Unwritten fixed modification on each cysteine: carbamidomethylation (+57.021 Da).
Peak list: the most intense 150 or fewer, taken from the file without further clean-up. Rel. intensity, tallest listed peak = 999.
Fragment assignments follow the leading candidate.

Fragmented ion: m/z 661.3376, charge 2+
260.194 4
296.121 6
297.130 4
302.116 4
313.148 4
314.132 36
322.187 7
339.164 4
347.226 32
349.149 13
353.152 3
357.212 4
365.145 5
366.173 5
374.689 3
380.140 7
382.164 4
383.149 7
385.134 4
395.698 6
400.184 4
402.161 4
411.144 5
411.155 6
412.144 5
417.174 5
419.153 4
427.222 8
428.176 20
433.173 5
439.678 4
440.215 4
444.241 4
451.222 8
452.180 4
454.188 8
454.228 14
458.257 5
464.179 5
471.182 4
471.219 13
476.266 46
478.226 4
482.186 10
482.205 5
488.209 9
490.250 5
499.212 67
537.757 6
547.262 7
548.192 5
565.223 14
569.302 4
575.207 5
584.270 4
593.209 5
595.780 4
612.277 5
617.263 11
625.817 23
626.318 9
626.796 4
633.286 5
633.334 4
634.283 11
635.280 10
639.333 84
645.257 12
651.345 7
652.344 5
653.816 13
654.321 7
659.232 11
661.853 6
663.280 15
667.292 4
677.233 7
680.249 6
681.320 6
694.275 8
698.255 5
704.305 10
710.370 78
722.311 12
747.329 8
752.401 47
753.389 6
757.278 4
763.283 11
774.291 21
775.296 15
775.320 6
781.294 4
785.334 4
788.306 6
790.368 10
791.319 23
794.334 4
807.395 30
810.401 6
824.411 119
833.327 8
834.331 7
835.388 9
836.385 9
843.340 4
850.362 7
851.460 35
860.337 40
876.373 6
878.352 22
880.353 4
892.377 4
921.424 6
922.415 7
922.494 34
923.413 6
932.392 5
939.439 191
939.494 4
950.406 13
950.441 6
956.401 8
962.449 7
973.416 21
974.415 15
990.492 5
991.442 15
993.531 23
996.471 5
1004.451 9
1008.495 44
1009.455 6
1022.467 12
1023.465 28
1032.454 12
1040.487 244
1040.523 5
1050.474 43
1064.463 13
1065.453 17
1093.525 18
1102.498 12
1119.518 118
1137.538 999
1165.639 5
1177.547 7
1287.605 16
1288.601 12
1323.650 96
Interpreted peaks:
mz,ion
1137.538,y10
1040.487,y9
939.439,y8
824.411,y7
1119.518,y10-H2O
639.333,y5
710.370,y6
499.212,internal PTDNA
476.266,y4
314.132,internal PTD
347.226,y3
1023.465,y9-NH3
625.817,y11++
428.176,internal PTDN
349.149,internal NAY
1022.467,y9-H2O
626.318,y11++ iso1
922.415,y8-NH3
923.413,y8-NH3 iso1
921.424,y8-H2O
296.121,internal PTD-H2O
458.257,y4-H2O
464.179,internal DNAY
402.161,internal TDNA
260.194,y2
Peptide call: ALPTDNAYESLK [0.99]
PTMs: none; Chemical formula: C58H92N14O21; Calculated mass: 1320.6561 Da; Precursor mass error: +3.4 ppm; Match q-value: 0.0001; Precursor neutral mass: 1320.661 Da; Residues whose order the peaks leave open: L11-K12
Another precursor seems to contribute: RDTDFSINDLK/2 at m/z 662.33, with b4 488.209, b5 635.280, b6 722.311, b7 835.388, b9 1064.463, b10 1177.547

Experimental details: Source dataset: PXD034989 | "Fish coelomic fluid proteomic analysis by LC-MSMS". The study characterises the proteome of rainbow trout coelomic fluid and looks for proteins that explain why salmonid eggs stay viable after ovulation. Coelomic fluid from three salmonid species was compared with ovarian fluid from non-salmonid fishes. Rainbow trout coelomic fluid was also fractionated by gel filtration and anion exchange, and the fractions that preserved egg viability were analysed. Whole fluids stacked on NuPAGE gel and in-gel trypsin digested; HPLC fractions digested in solution. nanoLC on Aurora C18 column with 120 min (fluids) or 40 min (fractions) gradient, timsTOF Pro PASEF DDA. Peptides were generated by digestion with trypsin. Recorded on timsTOF Pro.